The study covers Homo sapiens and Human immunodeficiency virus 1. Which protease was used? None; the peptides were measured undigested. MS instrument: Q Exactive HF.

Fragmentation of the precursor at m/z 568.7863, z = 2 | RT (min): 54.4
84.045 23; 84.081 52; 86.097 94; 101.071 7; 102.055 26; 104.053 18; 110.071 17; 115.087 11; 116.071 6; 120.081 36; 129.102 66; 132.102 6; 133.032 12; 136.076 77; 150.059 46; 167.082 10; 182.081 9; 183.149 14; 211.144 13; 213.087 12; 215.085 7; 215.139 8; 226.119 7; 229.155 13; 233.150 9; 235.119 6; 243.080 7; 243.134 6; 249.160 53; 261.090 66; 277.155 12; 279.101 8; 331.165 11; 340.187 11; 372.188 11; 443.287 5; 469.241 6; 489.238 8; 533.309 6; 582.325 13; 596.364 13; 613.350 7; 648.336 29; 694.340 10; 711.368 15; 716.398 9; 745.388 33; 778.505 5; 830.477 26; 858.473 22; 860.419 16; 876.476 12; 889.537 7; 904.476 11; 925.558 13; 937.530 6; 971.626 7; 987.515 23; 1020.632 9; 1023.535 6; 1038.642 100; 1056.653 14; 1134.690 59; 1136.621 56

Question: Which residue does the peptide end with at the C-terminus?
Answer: Methionine (M)

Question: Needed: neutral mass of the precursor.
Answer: The neutral mass is 1135.558 Da, from (m/z − 1.00728) × 2.

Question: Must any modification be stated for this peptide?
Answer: None.

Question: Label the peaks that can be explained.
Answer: L/I immonium (86.097); Y immonium (136.076); y2-H2O (261.090); a2 (249.160); K-NH3 immonium (84.081); y1 (150.059); b6 (745.388); b5 (648.336); a7 (830.477); E immonium (102.055); E-H2O immonium (84.045); b8 (987.515); b7 (858.473); M immonium (104.053); y7 (860.419); b2 (277.155); int PLE (340.187); int KQD (372.188); y2 (279.101); y4 (489.238); Q immonium (101.071); int KQDP (469.241); b4 (533.309)

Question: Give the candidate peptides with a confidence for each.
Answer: {"YLKQDPLEM": "99%"}

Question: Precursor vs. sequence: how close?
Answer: Theory gives m/z 568.7864; the error is then -0.3 ppm.

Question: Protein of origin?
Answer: Interleukin-10 receptor subunit alpha (IL10RA, Q13651, Homo sapiens), residues 496 to 504.